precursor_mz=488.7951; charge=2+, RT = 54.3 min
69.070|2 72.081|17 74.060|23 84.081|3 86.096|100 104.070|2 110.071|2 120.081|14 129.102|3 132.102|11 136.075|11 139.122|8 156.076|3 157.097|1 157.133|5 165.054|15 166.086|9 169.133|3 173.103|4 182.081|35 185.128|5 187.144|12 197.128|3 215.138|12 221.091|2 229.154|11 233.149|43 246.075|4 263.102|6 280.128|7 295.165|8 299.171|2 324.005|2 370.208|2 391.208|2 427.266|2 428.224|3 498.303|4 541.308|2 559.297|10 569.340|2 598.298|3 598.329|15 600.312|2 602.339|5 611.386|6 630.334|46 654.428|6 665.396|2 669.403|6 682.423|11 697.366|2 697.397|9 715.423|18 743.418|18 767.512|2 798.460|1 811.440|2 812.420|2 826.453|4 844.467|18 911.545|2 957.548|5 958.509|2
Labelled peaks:
imm. K-NH3	84.08
imm. L/I	86.10
imm. Y	136.08
a2	157.13
y1	182.08
b2	185.13
y2	295.17
internal-NLA	299.17
internal-NLAA	370.21
b4	427.27
b6	611.39
a7	654.43
b7-NH3	665.40
b7	682.42
Hits: {"LAKNLAALY": 0.98}
Modified residues: none
Formula: C46H77N11O12
Precursor mass error: +0.3 ppm
Matched intensity: 33%
Bond coverage: 5 of 8
Source protein: HEAT repeat-containing protein 5B (HEATR5B, Q9P2D3)
Protein positions: 72-80
Taxon: Homo sapiens
Observed mass: 975.576 Da
Stretches of unproven order: L1-A2, K3-N4, L5-A6

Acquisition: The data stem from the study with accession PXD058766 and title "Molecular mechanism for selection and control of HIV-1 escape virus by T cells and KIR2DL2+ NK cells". Organisms in this study: Homo sapiens and Human immunodeficiency virus 1. Recorded for this sample: strain: CD4.221-C*12:02; material: B lymphoblastoid cells; treatment: HIV-1 NL4-3 infection; genotype: virus wild type; time: 3 days post infection; extract: HLA class I peptides (W6/32 immunoprecipitation); fraction: odd fraction pool. Data were acquired on peptides that had not been treated with a protease. The instrument was Q Exactive HF.